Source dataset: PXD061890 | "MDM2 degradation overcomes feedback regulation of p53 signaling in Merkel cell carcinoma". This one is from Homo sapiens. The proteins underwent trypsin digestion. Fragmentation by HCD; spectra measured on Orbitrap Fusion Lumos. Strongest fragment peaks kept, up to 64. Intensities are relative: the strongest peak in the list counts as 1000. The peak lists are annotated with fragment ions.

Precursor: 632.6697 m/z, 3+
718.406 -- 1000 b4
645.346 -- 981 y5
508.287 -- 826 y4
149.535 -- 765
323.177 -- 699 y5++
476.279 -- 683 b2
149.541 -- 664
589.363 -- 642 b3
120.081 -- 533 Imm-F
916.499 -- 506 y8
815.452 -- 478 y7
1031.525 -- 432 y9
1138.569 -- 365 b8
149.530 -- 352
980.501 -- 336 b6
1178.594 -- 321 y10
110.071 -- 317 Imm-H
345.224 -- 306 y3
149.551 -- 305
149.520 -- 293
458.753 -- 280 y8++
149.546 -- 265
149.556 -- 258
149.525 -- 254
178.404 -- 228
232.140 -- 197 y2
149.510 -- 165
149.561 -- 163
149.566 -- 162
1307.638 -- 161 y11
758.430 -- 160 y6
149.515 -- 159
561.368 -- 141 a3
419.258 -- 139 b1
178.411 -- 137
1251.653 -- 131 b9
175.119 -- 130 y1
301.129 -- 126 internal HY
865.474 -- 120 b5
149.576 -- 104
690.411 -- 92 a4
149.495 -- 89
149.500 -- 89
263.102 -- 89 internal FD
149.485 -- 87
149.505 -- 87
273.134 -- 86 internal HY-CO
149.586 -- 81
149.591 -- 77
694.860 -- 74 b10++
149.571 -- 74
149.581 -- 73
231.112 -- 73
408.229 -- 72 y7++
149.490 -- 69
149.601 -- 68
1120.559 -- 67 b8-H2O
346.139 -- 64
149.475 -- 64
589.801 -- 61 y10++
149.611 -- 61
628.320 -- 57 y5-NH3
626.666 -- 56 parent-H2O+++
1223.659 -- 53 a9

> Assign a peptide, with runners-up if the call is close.
1. [+304.2071]-NGLEFDTGIHYIGR [very high]

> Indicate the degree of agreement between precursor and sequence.
Error in ppm: +0.6 (calculated m/z 632.6693).

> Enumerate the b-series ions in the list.
b1, b2, b3, b4, b5, b6, b8, b9 and b10.

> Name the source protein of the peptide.
All-trans-retinol 13,14-reductase (RETSAT, Q6NUM9), residues 112 to 125.

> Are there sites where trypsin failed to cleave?
None were missed.